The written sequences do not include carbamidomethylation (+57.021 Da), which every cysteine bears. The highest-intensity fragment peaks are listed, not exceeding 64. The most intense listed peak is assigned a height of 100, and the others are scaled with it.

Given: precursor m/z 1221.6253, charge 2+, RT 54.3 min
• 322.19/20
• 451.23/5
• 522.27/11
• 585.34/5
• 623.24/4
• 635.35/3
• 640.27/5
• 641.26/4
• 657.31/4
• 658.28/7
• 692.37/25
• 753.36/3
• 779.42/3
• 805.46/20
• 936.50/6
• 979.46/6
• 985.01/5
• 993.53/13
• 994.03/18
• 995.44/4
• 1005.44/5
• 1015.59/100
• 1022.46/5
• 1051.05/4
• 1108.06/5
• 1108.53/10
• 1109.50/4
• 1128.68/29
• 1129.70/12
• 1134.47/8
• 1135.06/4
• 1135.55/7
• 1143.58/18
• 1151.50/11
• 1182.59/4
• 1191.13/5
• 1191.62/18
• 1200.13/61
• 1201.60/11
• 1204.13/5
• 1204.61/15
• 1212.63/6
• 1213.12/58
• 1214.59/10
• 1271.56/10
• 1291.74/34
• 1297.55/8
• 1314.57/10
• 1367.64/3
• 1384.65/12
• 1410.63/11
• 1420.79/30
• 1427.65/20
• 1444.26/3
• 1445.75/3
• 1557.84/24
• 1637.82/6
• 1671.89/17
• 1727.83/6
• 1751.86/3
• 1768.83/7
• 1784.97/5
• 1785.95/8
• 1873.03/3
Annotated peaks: 322.19: y2 +FR | 451.23: y3 +E | 522.27: y4 +A | 635.35: y5 +L | 692.37: y6 +G | 805.46: y7 +L | 1015.59: y9 +PI | 1128.68: y10 +L | 1291.74: y11 +Y | 1420.79: y12 +E | 1557.84: y13 +H | 779.42: y13^2 | 1671.89: y14 +N | 1784.97: y15 +L | 936.50: y16^2 +S | 993.53: y17^2 +N | 1051.05: y18^2 +D | 1108.06: y19^2 +N | 1143.58: y20^2 +A | 658.28: b6 | 1022.46: b9 +LNH | 1151.50: b10 +E | 1314.57: b11 +Y | 1427.65: b12 +L | 985.01: y17-17^2 | 1135.06: y20-17^2 | 640.27: b6-18 | 641.26: b6-17 | 753.36: b7-18 | 1005.44: b9-17 | 1134.47: b10-17 | 1297.55: b11-17 | 1410.63: b12-17 | 1212.63: precursor-18^2 | 1213.12: precursor-17^2 | 994.03: y17^2 M+1
Call: (+43.01)-IANDNSLNHEYLPILGLAEFR
Match probability: 99%
Formula: C109H168N30O34; Theoretical neutral mass: 2441.2339 Da; Error: +0.9 ppm; Matched intensity: 69%; Cleavages seen: 18 of 20

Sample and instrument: The biological material was derived from Homo sapiens. Recorded for this sample: run type: fraction series; material: cell lysate tryptic digest; method: 2D SCX-RP UHPLC-MS/MS, short gradients; fraction: SCX 20 mM salt step. The protease used was trypsin. The fragmentation method was HCD.